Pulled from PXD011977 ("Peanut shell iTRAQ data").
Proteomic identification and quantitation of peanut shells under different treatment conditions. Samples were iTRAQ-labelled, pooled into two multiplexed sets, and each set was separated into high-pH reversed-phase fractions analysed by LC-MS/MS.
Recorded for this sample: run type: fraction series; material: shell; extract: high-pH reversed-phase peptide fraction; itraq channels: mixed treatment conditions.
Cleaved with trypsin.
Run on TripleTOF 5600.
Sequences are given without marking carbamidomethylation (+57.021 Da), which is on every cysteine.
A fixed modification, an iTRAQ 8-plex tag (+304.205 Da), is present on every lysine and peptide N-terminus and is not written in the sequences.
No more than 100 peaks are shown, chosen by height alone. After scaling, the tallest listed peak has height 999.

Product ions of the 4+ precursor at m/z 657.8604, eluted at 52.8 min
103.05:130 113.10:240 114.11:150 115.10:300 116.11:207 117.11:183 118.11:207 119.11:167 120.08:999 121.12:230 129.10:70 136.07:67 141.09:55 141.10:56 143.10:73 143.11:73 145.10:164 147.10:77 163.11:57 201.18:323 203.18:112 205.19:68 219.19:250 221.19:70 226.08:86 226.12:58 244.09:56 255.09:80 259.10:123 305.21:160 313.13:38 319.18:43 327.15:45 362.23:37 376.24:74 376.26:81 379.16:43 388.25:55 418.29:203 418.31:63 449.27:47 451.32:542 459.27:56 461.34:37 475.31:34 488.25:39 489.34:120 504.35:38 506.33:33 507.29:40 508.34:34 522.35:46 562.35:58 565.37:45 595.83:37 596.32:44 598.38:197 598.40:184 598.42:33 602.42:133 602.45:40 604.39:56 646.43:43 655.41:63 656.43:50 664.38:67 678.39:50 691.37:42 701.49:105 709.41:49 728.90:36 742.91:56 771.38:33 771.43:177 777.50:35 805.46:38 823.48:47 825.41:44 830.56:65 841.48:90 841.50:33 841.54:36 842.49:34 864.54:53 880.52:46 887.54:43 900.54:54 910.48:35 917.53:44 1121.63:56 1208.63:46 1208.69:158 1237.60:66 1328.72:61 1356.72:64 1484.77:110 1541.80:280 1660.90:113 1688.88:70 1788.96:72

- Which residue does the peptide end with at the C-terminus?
  K (lysine).

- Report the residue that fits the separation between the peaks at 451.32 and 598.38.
  Gap: 147.06 | Match: phenylalanine (F) | Residue mass: 147.07

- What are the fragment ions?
  451.32 -> y1, 115.10 -> reporter, 1541.80 -> b11, 113.10 -> reporter, 121.12 -> reporter, 116.11 -> reporter, 118.11 -> reporter, 418.29 -> b1, 598.38 -> y2, 117.11 -> reporter, 119.11 -> reporter, 305.21 -> tag ion, 114.11 -> reporter, 1484.77 -> b10, 841.48 -> y4, 1688.88 -> b12, 459.27 -> b5^2, 1121.63 -> b7, 709.41 -> y3-H2O, 1208.63 -> b8, 917.53 -> b5, 596.32 -> b8-NH3^2, 595.83 -> b8-H2O^2, 842.49 -> y4 M+1

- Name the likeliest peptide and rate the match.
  {"LIDRDFGSFEGFVNEFK": "firm, 99%"}

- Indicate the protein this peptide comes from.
  superoxide dismutase (Ahy_B08g089654, A0A444XYG8), residues 56 to 72.

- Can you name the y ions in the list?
  y1, y2 and y4.